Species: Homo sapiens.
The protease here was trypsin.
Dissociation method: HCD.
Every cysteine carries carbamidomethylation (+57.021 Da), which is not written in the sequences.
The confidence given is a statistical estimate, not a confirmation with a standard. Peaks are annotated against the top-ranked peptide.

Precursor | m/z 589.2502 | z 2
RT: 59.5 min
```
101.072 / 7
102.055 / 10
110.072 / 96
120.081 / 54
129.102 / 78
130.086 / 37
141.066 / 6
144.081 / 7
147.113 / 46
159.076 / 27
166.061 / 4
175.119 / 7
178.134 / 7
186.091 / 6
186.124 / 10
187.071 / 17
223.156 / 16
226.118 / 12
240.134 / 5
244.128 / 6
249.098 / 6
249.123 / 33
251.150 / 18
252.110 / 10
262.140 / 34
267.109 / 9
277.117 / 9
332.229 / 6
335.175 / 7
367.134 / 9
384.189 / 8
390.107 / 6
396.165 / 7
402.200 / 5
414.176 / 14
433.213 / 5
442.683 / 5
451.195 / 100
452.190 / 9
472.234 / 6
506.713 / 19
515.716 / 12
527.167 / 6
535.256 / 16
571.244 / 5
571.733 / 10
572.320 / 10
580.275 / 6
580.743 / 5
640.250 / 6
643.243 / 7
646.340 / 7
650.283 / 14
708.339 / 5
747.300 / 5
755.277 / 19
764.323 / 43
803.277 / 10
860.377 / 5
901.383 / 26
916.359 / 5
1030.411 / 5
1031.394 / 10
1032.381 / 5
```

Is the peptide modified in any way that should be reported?
Nope.

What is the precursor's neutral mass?
1176.486 Da; that is (m/z − 1.00728) times 2.

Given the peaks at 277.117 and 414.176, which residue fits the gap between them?
The spacing comes out at 137.059. That corresponds to histidine (H), residue mass 137.059.

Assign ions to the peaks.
{"147.113": "y_1", "262.140": "y_2", "535.256": "y_4", "650.283": "y_5", "764.323": "y_6", "901.383": "y_7", "451.195": "y_7++", "515.716": "y_8++", "277.117": "b_2", "414.176": "b_3", "643.243": "b_5", "803.277": "b_6", "916.359": "b_7", "1031.394": "b_8", "129.102": "y_1-H2O", "130.086": "y_1-NH3", "244.128": "y_2-H2O", "747.300": "y_6-NH3", "442.683": "y_7-NH3++", "506.713": "y_8-H2O++", "396.165": "b_3-H2O", "249.123": "a_2", "580.743": "precursor-NH3++", "249.098": "int(EH-H2O)", "252.110": "int(HN)", "267.109": "int(EH)", "367.134": "int(HND)", "390.107": "int(NDC)", "527.167": "int(HNDC)", "102.055": "imm E", "110.072": "imm H", "120.081": "imm F"}

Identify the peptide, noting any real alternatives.
  FEHNDCLDK [0.99]

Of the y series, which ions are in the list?
y1, y2, y4, y5, y6, y7 and y8.

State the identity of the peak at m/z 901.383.
For m/z 901.383, the assignment is y_7: the last 7 residues (HNDCLDK), charge 1+.

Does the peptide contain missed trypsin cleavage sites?
No missed cleavages.

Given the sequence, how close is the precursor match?
Taking 589.2508 as the calculated m/z, the error equals -1.0 ppm.